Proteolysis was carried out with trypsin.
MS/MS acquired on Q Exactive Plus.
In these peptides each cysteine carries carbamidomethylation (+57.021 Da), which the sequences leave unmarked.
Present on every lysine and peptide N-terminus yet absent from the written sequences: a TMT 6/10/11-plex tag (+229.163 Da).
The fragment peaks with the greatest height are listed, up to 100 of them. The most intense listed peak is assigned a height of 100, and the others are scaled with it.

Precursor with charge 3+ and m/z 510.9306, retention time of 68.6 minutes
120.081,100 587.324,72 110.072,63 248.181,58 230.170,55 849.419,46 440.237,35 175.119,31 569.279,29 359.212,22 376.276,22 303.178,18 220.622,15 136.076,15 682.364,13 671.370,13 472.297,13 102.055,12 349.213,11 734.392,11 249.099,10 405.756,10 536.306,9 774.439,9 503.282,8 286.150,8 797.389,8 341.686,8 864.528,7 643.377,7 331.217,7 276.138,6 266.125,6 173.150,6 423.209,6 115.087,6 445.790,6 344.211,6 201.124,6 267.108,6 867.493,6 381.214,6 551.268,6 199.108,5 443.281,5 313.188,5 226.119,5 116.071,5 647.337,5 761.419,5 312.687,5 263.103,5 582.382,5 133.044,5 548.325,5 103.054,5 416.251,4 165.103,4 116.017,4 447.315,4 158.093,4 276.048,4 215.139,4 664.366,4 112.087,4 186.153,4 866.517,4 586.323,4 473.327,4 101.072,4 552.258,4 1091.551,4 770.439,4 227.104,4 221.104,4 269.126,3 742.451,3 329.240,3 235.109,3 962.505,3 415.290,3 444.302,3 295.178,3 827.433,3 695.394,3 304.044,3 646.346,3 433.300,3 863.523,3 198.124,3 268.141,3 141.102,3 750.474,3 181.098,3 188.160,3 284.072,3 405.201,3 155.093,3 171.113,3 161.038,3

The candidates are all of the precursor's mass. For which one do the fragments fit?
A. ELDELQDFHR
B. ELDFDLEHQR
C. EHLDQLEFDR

Option B, ELDFDLEHQR.

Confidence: almost certain, 99%
Fragment assignments: 101.07 [imm. Q]; 102.06 [imm. E]; 110.07 [imm. H]; 112.09 [imm. R-NH3]; 120.08 [imm. F]; 158.09 [y1-NH3]; 175.12 [y1]; 220.62 [y3++]; 230.17 [tag ion]; 235.11 [int. DF-CO]; 249.10 [int. EH-H2O]; 263.10 [int. DF]; 266.13 [int. HQ]; 267.11 [int. EH]; 276.14 [y4-H2O++]; 286.15 [y2-NH3]; 303.18 [y2]; 331.22 [a1]; 341.69 [y5++]; 359.21 [b1]; 423.21 [y3-NH3]; 440.24 [y3]; 444.30 [a2]; 472.30 [b2]; 551.27 [y4-H2O]; 552.26 [y4-NH3]; 569.28 [y4]; 587.32 [b3]; 682.36 [y5]; 734.39 [b4]; 797.39 [y6]; 849.42 [b5]; 962.51 [b6]; 1091.55 [b7]
Probably mixed in: WSPAVPQCK (3+), giving 376.28 [y1]; 503.28 [b2]; 536.31 [y2]; 664.37 [y3]; 671.37 [b4]; 761.42 [y4]; 770.44 [b5]; 867.49 [b6]